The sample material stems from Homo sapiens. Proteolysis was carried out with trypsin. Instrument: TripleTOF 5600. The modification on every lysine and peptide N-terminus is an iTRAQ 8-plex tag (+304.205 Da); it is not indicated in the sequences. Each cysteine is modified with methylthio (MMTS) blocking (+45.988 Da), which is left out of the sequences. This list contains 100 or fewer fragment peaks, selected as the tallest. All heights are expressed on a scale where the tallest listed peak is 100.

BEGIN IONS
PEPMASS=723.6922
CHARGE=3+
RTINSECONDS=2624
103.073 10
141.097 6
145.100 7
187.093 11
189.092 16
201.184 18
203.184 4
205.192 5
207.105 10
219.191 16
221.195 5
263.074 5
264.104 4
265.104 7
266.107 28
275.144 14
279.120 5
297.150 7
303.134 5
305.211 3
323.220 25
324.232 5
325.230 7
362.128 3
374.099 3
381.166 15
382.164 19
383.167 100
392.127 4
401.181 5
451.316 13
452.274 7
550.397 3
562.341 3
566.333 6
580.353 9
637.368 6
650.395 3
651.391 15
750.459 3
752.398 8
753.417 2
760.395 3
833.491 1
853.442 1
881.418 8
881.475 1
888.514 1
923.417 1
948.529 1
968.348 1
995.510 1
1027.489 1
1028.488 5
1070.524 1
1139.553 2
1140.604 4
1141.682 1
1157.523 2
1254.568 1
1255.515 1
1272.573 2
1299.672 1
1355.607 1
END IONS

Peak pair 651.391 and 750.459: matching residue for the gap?
Subtraction gives 99.068, which matches the residue mass of valine (V) (99.068).

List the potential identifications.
{"FNADEFEDM(+15.99)VAEK": "99%"}

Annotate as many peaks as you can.
m/z 451.32: y1+
m/z 580.35: y2+
m/z 651.39: y3+
m/z 750.46: y4+
m/z 452.27: b1+
m/z 566.33: b2+
m/z 637.37: b3+
m/z 752.40: b4+
m/z 881.42: b5+
m/z 1028.49: b6+
m/z 1157.52: b7+
m/z 1272.57: b8+
m/z 562.34: y2-H2O+
m/z 833.49: y5-CH4SO+
m/z 995.51: y6-NH3+
m/z 1139.55: b7-H2O+
m/z 1254.57: b8-H2O+
m/z 1255.52: b8-NH3+
m/z 305.21: intact tag

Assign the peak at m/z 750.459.
What appears at m/z 750.459 is y4+, namely the last 4 residues (VAEK), charge 1+.